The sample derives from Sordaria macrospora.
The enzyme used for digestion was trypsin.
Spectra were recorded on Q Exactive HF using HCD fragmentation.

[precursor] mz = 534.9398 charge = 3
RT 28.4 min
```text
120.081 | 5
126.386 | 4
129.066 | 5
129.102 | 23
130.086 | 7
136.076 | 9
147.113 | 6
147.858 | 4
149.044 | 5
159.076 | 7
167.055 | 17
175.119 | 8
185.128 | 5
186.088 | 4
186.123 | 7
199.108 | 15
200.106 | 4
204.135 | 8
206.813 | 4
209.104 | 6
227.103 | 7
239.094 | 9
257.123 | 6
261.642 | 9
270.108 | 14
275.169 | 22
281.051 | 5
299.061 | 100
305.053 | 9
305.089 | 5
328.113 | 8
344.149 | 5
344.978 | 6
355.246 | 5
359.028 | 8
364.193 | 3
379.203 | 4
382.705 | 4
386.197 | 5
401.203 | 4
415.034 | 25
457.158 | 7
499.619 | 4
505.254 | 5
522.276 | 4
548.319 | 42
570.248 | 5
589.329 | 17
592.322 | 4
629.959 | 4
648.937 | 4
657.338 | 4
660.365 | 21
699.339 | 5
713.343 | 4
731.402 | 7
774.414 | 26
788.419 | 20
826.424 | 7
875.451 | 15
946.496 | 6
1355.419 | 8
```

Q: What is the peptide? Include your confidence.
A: ASELAGQASGAASNIAGK
Certainty: 0.99

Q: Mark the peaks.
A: y1-H2O (129.102), y3 (275.169), y7 (660.365), y9 (788.419), y6 (589.329), y10 (875.451), b3-H2O (270.108), y2 (204.135), y8 (731.402), y2-H2O (186.123), b2 (159.076), y1-NH3 (130.086), y1 (147.113), y11 (946.496), internal AGQ (257.123), y9-NH3(2+) (386.197), b4 (401.203)

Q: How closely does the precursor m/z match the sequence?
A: A theoretical m/z of 534.9409 puts the error at -2.1 ppm.